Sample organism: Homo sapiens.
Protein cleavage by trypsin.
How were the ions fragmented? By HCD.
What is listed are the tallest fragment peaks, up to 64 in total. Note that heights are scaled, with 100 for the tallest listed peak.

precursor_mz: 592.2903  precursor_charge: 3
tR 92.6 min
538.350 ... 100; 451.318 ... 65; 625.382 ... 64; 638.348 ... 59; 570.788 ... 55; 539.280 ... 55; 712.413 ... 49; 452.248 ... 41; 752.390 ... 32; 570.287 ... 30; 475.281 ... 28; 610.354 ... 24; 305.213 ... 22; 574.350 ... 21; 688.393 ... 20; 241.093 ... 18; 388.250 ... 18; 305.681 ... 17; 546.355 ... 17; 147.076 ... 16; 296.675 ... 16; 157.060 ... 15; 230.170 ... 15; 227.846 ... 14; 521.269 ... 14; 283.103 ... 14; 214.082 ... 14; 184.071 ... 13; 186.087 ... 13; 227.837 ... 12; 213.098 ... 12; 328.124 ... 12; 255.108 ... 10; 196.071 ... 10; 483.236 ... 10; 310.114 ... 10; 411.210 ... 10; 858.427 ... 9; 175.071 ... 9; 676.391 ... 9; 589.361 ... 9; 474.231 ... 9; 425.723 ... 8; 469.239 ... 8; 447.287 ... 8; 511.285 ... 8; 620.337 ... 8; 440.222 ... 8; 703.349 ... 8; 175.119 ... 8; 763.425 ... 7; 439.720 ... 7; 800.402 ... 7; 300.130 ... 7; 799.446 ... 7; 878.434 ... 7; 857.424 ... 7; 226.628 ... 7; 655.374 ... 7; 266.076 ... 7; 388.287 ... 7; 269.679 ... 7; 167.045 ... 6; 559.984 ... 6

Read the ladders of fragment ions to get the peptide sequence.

Precursor (3+) at m/z 592.2903: neutral mass 1773.849 Da.

y series, C-terminal residue first, counted from water plus a proton (19.018):
y1 451.318: +432.300 = K(+304.21)
y2 538.350: +87.032 = S
y3 625.382: +87.032 = S
y4 712.413: +87.031 = S
y5 799.446: +87.033 = S
Whole peptide (MH+) minus the last y ion: 975.41 = a gap, left open

Beginning at a proton (1.007), read the b ions from the N-terminus:
b1 452.248: +451.241 = M(+15.99) with the terminal +304.21
b2 539.280: +87.032 = S
b3 638.348: +99.068 = V
b4 752.390: +114.042 = N

Across the two ladders, b 752.390 to the complement of y 799.446: 224.03 = a gap, left open

What the steps support is (tmtpro)-M(ox)SVN[gap 224.03]SSSSK(tmtpro); they leave the rest open.

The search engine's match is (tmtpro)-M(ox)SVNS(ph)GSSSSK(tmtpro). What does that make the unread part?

Gap 224.03 -> S(ph)G (224.020)
Whole peptide: calculated 1773.847 Da, measured 1773.849.

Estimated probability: 0.99
Marked peaks: 538.350 y(2) | 451.318 y(1) | 625.382 y(3) | 638.348 b(3) | 539.280 b(2) | 712.413 y(4) | 452.248 b(1) | 752.390 b(4) | 475.281 b(2)-64 | 610.354 a(3) | 305.213 tag ion | 574.350 b(3)-64 | 688.393 b(4)-64 | 147.076 int. SS-28 | 157.060 int. SS-18 | 521.269 b(2)-18 | 175.071 int. SS | 511.285 a(2) | 620.337 b(3)-18 | 799.446 y(5) | 878.434 b(6)-98 | 269.679 y(2)(2+)